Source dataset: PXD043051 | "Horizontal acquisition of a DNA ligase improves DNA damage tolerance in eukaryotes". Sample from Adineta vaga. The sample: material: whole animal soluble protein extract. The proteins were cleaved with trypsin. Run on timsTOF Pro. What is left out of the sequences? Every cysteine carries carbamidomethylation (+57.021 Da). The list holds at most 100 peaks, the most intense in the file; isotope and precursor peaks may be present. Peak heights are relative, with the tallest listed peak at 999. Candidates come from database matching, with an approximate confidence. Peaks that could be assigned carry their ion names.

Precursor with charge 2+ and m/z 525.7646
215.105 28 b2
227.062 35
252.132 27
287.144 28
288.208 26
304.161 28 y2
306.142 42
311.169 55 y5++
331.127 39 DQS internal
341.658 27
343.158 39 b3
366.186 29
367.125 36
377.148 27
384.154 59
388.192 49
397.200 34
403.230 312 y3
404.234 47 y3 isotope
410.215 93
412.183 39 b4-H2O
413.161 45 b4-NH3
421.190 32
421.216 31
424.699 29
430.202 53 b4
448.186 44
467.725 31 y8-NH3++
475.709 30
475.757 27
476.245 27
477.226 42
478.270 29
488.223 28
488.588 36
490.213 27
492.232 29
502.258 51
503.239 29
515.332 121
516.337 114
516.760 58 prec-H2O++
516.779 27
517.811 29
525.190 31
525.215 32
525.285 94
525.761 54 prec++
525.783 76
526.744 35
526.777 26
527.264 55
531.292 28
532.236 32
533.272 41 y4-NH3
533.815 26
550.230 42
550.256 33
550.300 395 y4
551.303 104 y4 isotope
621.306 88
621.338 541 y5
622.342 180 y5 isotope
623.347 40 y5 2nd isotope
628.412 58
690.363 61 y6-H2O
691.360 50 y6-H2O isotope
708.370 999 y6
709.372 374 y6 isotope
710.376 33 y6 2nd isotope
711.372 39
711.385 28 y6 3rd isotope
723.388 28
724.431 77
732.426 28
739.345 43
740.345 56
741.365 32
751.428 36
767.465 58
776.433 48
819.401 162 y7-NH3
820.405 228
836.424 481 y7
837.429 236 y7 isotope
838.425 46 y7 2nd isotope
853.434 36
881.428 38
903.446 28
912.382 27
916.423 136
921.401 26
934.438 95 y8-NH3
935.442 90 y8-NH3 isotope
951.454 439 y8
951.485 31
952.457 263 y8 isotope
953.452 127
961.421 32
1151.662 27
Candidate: VDQSAFVER
Certainty: 99%
Bond coverage: 7 of 8; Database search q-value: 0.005; Termini: one end was not made by the enzyme; Order not fixed by the main ion series: E8-R9